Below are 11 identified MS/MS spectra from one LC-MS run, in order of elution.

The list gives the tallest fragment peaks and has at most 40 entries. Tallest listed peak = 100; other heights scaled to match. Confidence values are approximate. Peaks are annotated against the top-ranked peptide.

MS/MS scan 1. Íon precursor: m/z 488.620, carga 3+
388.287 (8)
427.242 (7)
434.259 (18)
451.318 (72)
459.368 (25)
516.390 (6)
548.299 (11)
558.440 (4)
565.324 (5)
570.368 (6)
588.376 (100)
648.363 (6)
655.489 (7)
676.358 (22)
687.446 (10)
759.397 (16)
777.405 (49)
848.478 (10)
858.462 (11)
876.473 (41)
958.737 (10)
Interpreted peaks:
y(1) +K[TMTpro]	451.318
y(2) +H	588.376
y(3) +V	687.446
b(1) +[TMTpro]-E	434.259
b(2) +N	548.299
b(3) +Q	676.358
b(4) +T	777.405
b(5) +V	876.473
y(2)-H2O	570.368
b(4)-H2O	759.397
b(5)-H2O	858.462
a(3)	648.363
a(5)	848.478
First choice: [TMTpro]-ENQTVHK[TMTpro], probability 99%
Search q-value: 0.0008; Protein match: Glutaminase kidney isoform, mitochondrial (GLS, O94925); Taxon: Homo sapiens; Order taken from the database: none

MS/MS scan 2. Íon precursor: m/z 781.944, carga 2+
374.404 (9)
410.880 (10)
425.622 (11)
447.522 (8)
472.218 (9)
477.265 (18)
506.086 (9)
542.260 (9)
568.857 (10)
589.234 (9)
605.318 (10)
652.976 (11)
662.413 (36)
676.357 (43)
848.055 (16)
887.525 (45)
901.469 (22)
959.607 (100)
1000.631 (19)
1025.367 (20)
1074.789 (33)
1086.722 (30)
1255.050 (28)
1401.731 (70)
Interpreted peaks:
y(4)	662.413
y(7) +PGA	887.525
b(2) +[TMTpro]-GD	477.265
b(4) +AG	605.318
b(5) +A	676.357
b(8) +PGA	901.469
First choice: [TMTpro]-GDAGAPGAPGGK[TMTpro], probability 90%
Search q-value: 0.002; Protein match: Collagen alpha-1(III) chain (COL3A1, P02461); Taxon: Homo sapiens; Order taken from the database: G1-D2, A3-G4, P6-A8, P9-K12

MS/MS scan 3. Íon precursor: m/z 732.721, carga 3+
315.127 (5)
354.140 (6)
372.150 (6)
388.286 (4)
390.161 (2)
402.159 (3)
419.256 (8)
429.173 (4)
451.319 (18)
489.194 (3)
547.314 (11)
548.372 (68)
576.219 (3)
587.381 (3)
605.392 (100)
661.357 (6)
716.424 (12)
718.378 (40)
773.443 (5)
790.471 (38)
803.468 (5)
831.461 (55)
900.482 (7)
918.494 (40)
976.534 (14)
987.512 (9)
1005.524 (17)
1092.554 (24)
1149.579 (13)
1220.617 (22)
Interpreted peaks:
y(1) +K[TMTpro]	451.319
y(2) +P	548.372
y(3) +G	605.392
y(5) +GQ	790.471
y(7) +GE	976.534
b(1) +[TMTpro]-N	419.256
b(2) +Q	547.314
b(4) +GG	661.357
b(5) +G	718.378
b(6) +L	831.461
b(7) +S	918.494
b(8) +S	1005.524
b(9) +S	1092.554
b(10) +G	1149.579
b(11) +A	1220.617
y(3)-H2O	587.381
y(4)-NH3	716.424
y(5)-NH3	773.443
b(7)-H2O	900.482
b(8)-H2O	987.512
a(6)	803.468
int EGQ	315.127
int GEGQ	372.150
First choice: [TMTpro]-NQGGGLSSSGAGEGQGPK[TMTpro], probability 99%
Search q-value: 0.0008; Protein match: Bifunctional glutamate/proline--tRNA ligase (EPRS1, P07814); Taxon: Homo sapiens; Order taken from the database: G12-E13, G14-Q15

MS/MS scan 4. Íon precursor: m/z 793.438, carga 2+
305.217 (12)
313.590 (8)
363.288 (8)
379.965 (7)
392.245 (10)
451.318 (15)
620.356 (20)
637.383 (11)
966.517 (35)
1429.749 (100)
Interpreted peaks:
y(1) +K[TMTpro]	451.318
y(3) +GE	637.383
y(7)	966.517
b(1) +[TMTpro]-S	392.245
b(3) +LD	620.356
tag ion	305.217
First choice: [TMTpro]-SLDSNGAGEK[TMTpro], probability 90%
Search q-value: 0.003; Protein match: Bcl-2-like protein 13 (BCL2L13, Q9BXK5); Taxon: Homo sapiens; Order taken from the database: L2-D3, S4-A7, G8-E9

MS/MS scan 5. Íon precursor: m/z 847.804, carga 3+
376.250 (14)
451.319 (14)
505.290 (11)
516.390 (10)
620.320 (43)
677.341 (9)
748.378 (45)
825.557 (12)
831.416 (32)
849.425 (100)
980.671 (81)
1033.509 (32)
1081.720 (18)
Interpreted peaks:
y(1) +K[TMTpro]	451.319
y(3) +PK[TMTpro]	980.671
y(4) +T	1081.720
b(1) +[TMTpro]-A	376.250
b(2) +E	505.290
b(3) +D	620.320
b(4) +G	677.341
b(5) +A	748.378
b(6) +T	849.425
b(8) +PS	1033.509
b(6)-H2O	831.416
First choice: [TMTpro]-AEDGATPSPSNETPK[TMTpro]K[TMTpro], probability 99%
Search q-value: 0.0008; Protein match: Myristoylated alanine-rich C-kinase substrate (MARCKS, P29966); Taxon: Homo sapiens; Order taken from the database: P7-S8, P9-E12, P14-K15

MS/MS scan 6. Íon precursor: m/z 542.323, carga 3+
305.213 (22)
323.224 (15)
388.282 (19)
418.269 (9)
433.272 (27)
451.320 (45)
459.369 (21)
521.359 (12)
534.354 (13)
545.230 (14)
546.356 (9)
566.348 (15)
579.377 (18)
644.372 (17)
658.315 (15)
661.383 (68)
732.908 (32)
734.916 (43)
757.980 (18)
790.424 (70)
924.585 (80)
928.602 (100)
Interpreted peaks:
y(1) +K[TMTpro]	451.320
y(2) +D	566.348
y(4)++ +IR	418.269
b(1) +[TMTpro]-Q	433.272
b(2) +I	546.356
b(3) +D	661.383
b(4) +E	790.424
tag ion	305.213
First choice: [TMTpro]-QIDEIRDK[TMTpro], probability 99%
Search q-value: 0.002; Protein match: DNA repair protein RAD50 (RAD50, Q92878); Taxon: Homo sapiens; Order taken from the database: I5-R6

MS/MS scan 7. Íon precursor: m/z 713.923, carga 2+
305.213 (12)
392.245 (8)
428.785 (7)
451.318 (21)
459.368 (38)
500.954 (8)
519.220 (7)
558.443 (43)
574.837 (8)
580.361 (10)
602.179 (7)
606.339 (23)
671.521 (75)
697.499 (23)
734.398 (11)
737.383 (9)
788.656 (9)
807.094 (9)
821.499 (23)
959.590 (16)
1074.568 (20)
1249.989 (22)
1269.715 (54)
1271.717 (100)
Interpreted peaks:
y(1) +K[TMTpro]	451.318
y(2) +E	580.361
y(4) +QL	821.499
b(1) +[TMTpro]-S	392.245
b(3) +VD	606.339
b(4) +Q	734.398
tag ion	305.213
First choice: [TMTpro]-SVDQLEK[TMTpro], probability 99%
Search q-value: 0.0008; Protein match: RNA cytidine acetyltransferase (NAT10, Q9H0A0); Taxon: Homo sapiens; Order taken from the database: V2-D3

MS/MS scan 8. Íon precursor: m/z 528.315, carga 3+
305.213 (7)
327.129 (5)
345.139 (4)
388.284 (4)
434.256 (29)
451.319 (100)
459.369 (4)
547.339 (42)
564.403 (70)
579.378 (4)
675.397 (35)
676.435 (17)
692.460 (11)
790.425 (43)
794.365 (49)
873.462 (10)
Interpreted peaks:
y(1) +K[TMTpro]	451.319
y(2) +L	564.403
y(3) +Q	692.460
b(1) +[TMTpro]-E	434.256
b(2) +L	547.339
b(3) +Q	675.397
b(4) +D	790.425
b(5)-H2O	873.462
int QDT-H2O	327.129
int QDT	345.139
tag ion	305.213
First choice: [TMTpro]-ELQDTQLK[TMTpro], probability 99%
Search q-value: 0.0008; Protein match: Huntingtin-interacting protein 1 (HIP1, O00291); Taxon: Homo sapiens; Order taken from the database: none

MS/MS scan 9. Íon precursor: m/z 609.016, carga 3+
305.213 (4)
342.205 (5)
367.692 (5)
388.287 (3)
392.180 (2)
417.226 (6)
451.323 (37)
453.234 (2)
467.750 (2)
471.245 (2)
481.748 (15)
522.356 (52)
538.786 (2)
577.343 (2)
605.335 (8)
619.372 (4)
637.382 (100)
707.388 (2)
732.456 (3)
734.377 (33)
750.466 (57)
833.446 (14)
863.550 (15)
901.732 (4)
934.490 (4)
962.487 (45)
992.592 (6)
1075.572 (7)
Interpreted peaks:
y(1) +K[TMTpro]	451.323
y(2) +A	522.356
y(3) +D	637.382
y(4) +L	750.466
y(5) +I	863.550
y(6) +E	992.592
b(2) +[TMTpro]-HY	605.335
b(3) +E	734.377
b(3)++	367.692
b(4) +V	833.446
b(4)++	417.226
b(5) +E	962.487
b(5)++	481.748
b(6) +I	1075.572
y(3)-H2O	619.372
y(4)-H2O	732.456
a(2)	577.343
a(5)	934.490
int YEV	392.180
int EVEI	471.245
tag ion	305.213
First choice: [TMTpro]-HYEVEILDAK[TMTpro], probability 99%
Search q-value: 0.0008; Protein match: Very-long-chain enoyl-CoA reductase (TECR, Q9NZ01); Taxon: Homo sapiens; Order taken from the database: H1-Y2

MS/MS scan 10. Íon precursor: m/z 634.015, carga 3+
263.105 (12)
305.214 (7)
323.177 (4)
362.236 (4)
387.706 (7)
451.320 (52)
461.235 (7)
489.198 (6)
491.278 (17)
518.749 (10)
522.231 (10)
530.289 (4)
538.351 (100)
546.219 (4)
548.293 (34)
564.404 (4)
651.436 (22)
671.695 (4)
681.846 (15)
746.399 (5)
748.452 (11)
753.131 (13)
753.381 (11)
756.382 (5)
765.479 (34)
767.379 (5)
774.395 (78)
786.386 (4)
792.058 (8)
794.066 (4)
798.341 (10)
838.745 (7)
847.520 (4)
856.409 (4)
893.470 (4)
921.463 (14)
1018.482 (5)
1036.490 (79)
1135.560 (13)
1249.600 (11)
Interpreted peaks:
y(1) +K[TMTpro]	451.320
y(2) +S	538.351
y(3) +L	651.436
y(4) +N	765.479
b(1) +[TMTpro]-G	362.236
b(2) +E	491.278
b(5) +GPE	774.395
b(6) +F	921.463
b(7) +D	1036.490
b(8) +V	1135.560
b(9) +N	1249.600
y(4)-NH3	748.452
y(5)-NH3	847.520
b(3)-H2O	530.289
b(5)-H2O	756.382
b(7)-H2O	1018.482
a(5)	746.399
a(6)	893.470
int FD	263.105
int PEFD	489.198
tag ion	305.214
First choice: [TMTpro]-GEGPEFDVNLSK[TMTpro], probability 99%
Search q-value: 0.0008; Protein match: Neuroblast differentiation-associated protein AHNAK (AHNAK, Q09666); Taxon: Homo sapiens; Order taken from the database: G3-E5

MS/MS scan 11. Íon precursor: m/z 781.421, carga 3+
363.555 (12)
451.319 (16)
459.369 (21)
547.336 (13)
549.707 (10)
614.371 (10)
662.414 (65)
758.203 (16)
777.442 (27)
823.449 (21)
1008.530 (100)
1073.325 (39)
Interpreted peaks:
y(1) +K[TMTpro]	451.319
y(3) +PN	662.414
y(4) +D	777.442
b(2) +[TMTpro]-IE	547.336
b(4) +FE	823.449
b(6) +GQ	1008.530
First choice: [TMTpro]-IEFEGQPVDFVDPNK[TMTpro], probability 90%
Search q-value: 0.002; Protein match: Carbamoyl-phosphate synthase [ammonia], mitochondrial (CPS1, P31327); Taxon: Homo sapiens; Order taken from the database: I1-E2, F3-E4, G5-Q6, P7-V11, P13-N14

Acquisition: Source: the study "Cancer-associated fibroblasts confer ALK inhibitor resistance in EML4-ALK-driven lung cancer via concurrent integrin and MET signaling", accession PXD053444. Sample source (organism): Homo sapiens. Recorded for this sample: run type: fraction series; extract: whole proteome (no phospho-enrichment); tmt channels: vehicle (DMSO) or ALK inhibitor (AL1), monoculture or coculture with fibroblasts, 4 replicates each; fraction: 11. The proteins underwent trypsin digestion. MS used: Q Exactive.